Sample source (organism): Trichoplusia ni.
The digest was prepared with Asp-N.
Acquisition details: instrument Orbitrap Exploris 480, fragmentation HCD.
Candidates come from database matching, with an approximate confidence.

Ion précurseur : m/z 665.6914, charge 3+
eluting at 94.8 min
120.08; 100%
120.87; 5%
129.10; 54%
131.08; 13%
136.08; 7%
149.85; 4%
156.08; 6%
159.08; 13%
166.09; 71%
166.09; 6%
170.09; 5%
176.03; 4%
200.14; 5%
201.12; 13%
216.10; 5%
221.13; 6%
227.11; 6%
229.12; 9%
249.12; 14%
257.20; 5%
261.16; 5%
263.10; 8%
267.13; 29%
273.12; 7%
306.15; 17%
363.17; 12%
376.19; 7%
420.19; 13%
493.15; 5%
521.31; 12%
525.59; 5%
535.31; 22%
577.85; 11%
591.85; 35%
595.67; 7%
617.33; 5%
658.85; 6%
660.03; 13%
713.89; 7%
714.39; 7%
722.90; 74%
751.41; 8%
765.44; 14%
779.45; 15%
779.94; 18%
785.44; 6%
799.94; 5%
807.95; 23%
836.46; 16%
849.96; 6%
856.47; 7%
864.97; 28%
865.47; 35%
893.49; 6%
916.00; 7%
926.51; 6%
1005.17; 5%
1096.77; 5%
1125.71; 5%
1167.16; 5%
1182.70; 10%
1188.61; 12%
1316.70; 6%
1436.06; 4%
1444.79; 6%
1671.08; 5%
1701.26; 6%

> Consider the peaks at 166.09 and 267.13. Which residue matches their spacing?
The gap comes to 101.04. The residue that fits is threonine (T), residue mass 101.05.

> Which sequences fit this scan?
KKGSGERNVLIFDLGGGTF 99%

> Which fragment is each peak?
120.08 [immonium F], 129.10 [b2++], 131.08 [internal-GT-CO], 159.08 [internal-GT], 166.09 [y1+], 201.12 [internal-DL-CO], 216.10 [internal-GGT], 221.13 [b5-NH3++], 229.12 [internal-DL], 249.12 [y2-H2O+], 257.20 [b2+], 261.16 [internal-IF], 263.10 [internal-FD], 267.13 [y2+], 273.12 [internal-GGGT], 306.15 [y3-H2O+], 363.17 [y4-H2O+], 376.19 [internal-IFD], 420.19 [y5-H2O+], 535.31 [b10++], 591.85 [b11++], 660.03 [p-NH3+++], 713.89 [b13-H2O++], 714.39 [b13-NH3++], 722.90 [b13++], 779.45 [b14++], 779.94 [b14++ 13C], 807.95 [b15++], 836.46 [b16++], 856.47 [b17-NH3++], 864.97 [b17++], 865.47 [b17++ 13C], 1182.70 [b11+], 1444.79 [b13+]

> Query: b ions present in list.
b2, b10, b11, b13, b14, b15, b16 and b17.

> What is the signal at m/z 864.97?
m/z 864.97, ion b17++, the first 17 residues (KKGSGERNVLIFDLGGG), charge 2+.